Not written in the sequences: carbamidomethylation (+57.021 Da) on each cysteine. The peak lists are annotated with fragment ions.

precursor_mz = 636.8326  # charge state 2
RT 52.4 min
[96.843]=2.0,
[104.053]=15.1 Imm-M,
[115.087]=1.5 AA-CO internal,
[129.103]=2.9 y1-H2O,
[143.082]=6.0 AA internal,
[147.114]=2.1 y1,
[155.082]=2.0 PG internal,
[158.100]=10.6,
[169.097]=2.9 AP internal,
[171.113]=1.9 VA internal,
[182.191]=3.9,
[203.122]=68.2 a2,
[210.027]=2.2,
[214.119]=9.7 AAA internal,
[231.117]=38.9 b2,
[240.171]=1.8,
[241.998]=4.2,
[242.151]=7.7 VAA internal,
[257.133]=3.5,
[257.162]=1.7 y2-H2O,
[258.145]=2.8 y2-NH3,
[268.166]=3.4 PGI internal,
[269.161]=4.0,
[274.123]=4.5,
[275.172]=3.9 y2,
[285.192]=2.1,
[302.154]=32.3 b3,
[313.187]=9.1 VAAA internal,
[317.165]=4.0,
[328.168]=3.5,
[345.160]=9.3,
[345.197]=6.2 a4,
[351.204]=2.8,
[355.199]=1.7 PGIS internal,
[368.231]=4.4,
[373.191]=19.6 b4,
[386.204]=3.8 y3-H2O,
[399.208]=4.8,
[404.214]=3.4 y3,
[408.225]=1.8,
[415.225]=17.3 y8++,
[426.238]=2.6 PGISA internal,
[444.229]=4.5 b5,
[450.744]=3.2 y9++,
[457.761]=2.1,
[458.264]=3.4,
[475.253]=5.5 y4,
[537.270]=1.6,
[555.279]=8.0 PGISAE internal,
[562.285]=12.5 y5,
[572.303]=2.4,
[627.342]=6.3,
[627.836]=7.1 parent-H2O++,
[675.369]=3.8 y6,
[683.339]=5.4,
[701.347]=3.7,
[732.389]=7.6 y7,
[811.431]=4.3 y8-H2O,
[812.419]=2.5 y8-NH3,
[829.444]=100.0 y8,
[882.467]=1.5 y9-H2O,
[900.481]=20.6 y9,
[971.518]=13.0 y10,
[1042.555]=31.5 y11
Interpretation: MVAAAPGISAEQK (secure, 99%)
Chemical formula: C54H93N15O18S | Error: -2.9 ppm | Backbone bonds with an ion: 11 of 12 | Measured neutral mass: 1271.651 Da | Residues the ladder does not order: M1-V2

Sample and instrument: Proteolytic enzyme: trypsin. The data come from Q Exactive.